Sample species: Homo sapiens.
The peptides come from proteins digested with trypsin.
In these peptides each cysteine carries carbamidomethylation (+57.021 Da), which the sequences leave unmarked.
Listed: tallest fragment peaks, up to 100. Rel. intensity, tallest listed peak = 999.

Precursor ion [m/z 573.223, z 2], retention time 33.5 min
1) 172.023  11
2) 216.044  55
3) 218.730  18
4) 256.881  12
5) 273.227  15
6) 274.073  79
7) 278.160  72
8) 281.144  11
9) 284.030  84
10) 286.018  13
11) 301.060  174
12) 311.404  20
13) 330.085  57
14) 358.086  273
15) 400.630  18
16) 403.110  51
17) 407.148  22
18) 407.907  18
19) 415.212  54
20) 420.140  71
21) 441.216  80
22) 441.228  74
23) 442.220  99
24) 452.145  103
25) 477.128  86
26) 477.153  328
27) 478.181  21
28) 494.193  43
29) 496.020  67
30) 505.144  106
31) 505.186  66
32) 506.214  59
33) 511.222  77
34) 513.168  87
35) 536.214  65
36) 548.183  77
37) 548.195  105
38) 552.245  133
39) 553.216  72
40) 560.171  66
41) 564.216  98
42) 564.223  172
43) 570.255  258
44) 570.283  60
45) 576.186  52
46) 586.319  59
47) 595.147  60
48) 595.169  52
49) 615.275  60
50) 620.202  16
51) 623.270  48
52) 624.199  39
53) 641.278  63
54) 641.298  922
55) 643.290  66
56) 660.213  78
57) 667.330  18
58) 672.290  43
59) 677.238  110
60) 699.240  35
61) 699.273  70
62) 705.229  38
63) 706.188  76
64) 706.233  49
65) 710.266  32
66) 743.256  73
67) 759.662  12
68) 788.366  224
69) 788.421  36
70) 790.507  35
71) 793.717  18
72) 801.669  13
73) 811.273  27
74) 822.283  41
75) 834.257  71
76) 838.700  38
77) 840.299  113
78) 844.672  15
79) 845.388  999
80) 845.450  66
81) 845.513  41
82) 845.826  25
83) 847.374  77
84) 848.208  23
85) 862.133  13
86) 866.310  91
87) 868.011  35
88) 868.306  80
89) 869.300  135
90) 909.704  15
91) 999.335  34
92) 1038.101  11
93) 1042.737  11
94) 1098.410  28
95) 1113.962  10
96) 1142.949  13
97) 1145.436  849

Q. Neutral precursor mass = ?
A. The m/z less the proton mass (1.00728), all multiplied by 2, is 1144.431 Da.

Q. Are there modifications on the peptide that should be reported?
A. Yes, the peptide has phosphorylation on Y2.

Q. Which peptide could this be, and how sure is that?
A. {"GY[Phospho]GFAEYMK": "firm, 99%"}

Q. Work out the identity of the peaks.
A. 216.04 Y(ph) immonium, 301.06 b2, 330.09 a3, 358.09 b3, 441.22 y3, 477.15 a4, 505.14 b4, 511.22 int FAEY, 548.20 a5, 552.25 y4-H2O, 564.22 precursor-H2O^2+, 570.26 y4, 576.19 b5, 641.30 y5, 677.24 a6, 705.23 b6, 788.37 y6, 840.30 a7, 845.39 y7, 868.31 b7, 999.34 b8, 1145.44 precursor